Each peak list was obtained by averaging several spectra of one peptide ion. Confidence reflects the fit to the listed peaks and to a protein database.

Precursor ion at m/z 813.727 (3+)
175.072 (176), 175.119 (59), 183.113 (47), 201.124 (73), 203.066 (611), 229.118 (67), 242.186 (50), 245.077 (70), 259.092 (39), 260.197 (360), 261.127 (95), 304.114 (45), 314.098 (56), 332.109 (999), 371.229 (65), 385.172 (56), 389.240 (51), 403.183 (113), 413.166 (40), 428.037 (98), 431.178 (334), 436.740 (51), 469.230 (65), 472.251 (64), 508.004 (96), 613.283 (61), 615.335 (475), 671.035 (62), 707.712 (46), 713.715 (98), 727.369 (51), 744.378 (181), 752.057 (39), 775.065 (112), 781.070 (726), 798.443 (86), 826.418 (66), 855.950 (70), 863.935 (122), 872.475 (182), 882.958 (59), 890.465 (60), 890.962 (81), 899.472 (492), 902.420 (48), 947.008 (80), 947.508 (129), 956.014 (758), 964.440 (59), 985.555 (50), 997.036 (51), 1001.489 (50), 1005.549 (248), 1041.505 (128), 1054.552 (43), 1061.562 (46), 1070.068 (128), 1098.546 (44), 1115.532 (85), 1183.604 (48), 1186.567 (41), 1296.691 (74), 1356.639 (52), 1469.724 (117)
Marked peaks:
- y2 +IK, 260.197
- y3 +E, 389.240
- y5 +PE, 615.335
- y6 +E, 744.378
- y7 +K, 872.475
- y7++, 436.740
- y8 +L, 985.555
- b2 +SD, 203.066
- b3 +E, 332.109
- b4 +V, 431.178
- b8, 902.420
- b9 +V, 1001.489
- b10 +N, 1115.532
- b11 +A, 1186.567
- y2-H2O, 242.186
- y3-H2O, 371.229
- y14-H3PO4++, 798.443
- y15-H3PO4++, 855.950
- y16-H3PO4++, 899.472
- y17-H3PO4++, 956.014
- y18-H3PO4++, 1005.549
- y19-H3PO4++, 1070.068
- b3-H2O, 314.098
- b4-H2O, 413.166
- b6-H2O, 613.283
- b13-H3PO4, 1356.639
- b14-H3PO4, 1469.724
- b16-H3PO4++, 863.935
- b19-H3PO4++, 1041.505
- a2, 175.072
- a3, 304.114
- a4, 403.183
- precursor-H3PO4+++, 781.070
- int(LS-H2O), 183.113
- int(LS), 201.124
- int(EV), 229.118
- int(DE), 245.077
- int(EE), 259.092
- int(PEEI), 469.230
- int(LSDR), 472.251
Peptide call: SDEVLSDRVNAS(+79.97)TLKEPEEIK - 0.70 / SDEVLSDRVNAST(+79.97)LKEPEEIK - 0.30
These differ only in where the modification sits.
Protein match: Glycine--tRNA ligase beta subunit (glyS, P00961); Species: Escherichia coli

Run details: The sample was prepared from Escherichia coli. Which fragmentation method? HCD.